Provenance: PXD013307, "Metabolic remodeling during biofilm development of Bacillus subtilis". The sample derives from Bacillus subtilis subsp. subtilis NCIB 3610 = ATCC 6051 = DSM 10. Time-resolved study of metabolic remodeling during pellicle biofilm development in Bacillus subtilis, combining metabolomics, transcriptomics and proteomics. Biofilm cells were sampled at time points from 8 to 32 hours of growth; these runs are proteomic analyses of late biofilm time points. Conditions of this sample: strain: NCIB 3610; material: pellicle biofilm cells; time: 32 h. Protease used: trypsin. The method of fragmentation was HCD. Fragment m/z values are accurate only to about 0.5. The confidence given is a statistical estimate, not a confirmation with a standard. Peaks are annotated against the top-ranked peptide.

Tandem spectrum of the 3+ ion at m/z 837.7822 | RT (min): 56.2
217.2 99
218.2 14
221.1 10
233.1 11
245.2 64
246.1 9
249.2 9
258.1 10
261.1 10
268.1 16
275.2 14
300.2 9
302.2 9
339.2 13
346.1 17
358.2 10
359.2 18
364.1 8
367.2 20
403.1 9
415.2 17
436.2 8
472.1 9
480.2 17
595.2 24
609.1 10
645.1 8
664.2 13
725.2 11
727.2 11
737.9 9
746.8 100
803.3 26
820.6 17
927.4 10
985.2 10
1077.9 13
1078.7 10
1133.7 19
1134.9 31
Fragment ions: {"746.8": "y13 2+", "217.2": "a2", "245.2": "b2", "803.3": "y14 2+", "1133.7": "y10", "415.2": "b4", "275.2": "y2", "1077.9": "y19 2+", "258.1": "y2-NH3", "358.2": "b3", "609.1": "y11-H2O 2+", "927.4": "y16 2+"}
Proposed peptide: MLLGEDTFLPC(+57.02)TPHGIVELLKK (high)
Modified residues: carbamidomethylation on C11 | Theoretical neutral mass: 2510.3277 Da | Error: -1.2 ppm | Matched intensity: 52% | Backbone bonds with an ion: 8 of 21 | Protein match: Bifunctional protein FolD (folD, P54382) | Position in protein: 130-151